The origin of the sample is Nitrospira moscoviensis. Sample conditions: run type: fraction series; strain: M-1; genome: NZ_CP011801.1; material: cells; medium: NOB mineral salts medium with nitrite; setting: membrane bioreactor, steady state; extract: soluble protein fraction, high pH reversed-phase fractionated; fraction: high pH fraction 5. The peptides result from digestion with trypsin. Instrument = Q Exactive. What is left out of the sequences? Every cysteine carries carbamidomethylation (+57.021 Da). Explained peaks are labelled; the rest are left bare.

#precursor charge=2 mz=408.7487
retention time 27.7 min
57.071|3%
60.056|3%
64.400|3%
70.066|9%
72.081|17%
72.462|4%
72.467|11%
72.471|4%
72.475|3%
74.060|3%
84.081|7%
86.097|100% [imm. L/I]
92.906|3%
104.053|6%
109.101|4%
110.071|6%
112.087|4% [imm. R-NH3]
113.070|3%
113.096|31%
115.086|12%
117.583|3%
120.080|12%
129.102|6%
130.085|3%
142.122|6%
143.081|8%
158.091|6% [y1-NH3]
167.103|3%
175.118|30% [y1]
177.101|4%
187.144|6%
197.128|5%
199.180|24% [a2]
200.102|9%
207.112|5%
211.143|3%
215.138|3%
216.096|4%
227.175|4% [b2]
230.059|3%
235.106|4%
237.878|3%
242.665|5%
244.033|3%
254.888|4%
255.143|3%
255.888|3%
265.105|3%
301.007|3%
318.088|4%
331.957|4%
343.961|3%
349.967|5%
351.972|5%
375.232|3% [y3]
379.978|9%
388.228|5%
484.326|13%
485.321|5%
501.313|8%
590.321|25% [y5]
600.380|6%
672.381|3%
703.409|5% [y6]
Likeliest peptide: LLSQLSR
How sure: low, 60%